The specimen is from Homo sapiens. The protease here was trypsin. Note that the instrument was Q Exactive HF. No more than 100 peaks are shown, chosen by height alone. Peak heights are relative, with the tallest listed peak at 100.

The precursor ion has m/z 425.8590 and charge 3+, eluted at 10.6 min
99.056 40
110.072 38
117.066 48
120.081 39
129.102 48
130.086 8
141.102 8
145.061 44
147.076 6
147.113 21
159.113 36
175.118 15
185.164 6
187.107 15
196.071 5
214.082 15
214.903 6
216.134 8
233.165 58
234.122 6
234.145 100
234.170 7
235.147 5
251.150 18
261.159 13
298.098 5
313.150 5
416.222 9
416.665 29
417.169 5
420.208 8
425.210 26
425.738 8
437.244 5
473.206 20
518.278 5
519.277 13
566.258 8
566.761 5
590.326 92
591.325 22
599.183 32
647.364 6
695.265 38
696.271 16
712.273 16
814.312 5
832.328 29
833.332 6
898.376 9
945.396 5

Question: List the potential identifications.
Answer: GSSVIHC[Carbamidomethyl]DADSK
Probability correct: 0.99

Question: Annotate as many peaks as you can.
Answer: y1 at 147.11 | y2 at 234.15 | y4 at 420.21 | y6 at 695.27 | y7 at 832.33 | y7 2+ at 416.67 | y8 at 945.40 | y8 2+ at 473.21 | y10 2+ at 566.26 | b2 at 145.06 | y1-H2O at 129.10 | y1-NH3 at 130.09 | y2-H2O at 216.13 | y7-H2O at 814.31 | b3-H2O at 214.08 | b4-H2O at 313.15 | a2 at 117.07 | internal SV-CO at 159.11 | internal SV at 187.11 | internal IH at 251.15 | internal HC[Carbamidomethyl] at 298.10 | imm. H at 110.07 | y2 iso1 at 235.15 | y7 2+ iso1 at 417.17 | y10 2+ iso1 at 566.76 | y6 iso1 at 696.27 | y7 iso1 at 833.33

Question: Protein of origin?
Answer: C4b-binding protein alpha chain (C4BPA, P04003), residues 275 to 286.

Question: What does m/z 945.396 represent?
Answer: It is y8 at m/z 945.396: the last 8 residues (IHCDADSK), charge 1+.